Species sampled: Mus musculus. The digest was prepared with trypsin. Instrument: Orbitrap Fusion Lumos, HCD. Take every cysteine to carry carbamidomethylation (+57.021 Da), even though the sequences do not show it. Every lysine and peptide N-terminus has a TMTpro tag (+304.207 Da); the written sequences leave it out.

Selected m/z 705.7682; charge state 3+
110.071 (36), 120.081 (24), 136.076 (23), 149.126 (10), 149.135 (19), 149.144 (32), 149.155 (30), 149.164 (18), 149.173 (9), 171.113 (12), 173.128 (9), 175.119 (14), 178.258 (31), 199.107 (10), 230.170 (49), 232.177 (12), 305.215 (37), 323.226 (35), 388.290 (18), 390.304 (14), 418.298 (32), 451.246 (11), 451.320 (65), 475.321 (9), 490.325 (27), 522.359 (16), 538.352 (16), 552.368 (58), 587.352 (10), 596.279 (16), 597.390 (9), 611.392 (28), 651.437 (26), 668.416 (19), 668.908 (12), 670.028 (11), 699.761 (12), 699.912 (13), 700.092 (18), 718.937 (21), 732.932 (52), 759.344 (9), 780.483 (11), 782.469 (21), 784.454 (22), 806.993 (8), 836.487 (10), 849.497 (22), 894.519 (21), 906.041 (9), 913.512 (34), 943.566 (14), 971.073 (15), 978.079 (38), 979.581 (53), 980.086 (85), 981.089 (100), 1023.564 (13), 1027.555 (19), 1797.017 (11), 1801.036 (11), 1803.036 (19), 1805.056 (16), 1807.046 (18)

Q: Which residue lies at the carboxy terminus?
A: Lysine (K)

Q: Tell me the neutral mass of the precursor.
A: It is 2114.283 Da, since (m/z − 1.00728) × 3 gives that value.

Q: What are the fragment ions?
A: 451.320 y1+, 552.368 y2+, 651.437 y3+, 780.483 y4+, 894.519 y5+, 1023.564 y6+, 849.497 y9++, 418.298 b1+, 490.325 b3++, 611.392 b5++, 668.416 b6++, 732.932 b7++, 782.469 b8++, 538.352 b4-NH3++, 390.304 a1+, 699.761 prec-H2O+++, 700.092 prec-NH3+++, 305.215 cleaved tag

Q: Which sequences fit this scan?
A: IKELENEVTK
Match confidence: almost certain

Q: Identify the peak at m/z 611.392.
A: m/z 611.392 is identified as b5++, representing the first 5 residues (IKELE), charge 2+.

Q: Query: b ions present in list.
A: b1, b3, b5, b6, b7 and b8.

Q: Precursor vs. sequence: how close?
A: We calculate m/z 705.7662, so the error is +2.8 ppm.

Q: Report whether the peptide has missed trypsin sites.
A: 1, on the C-terminal side of K2.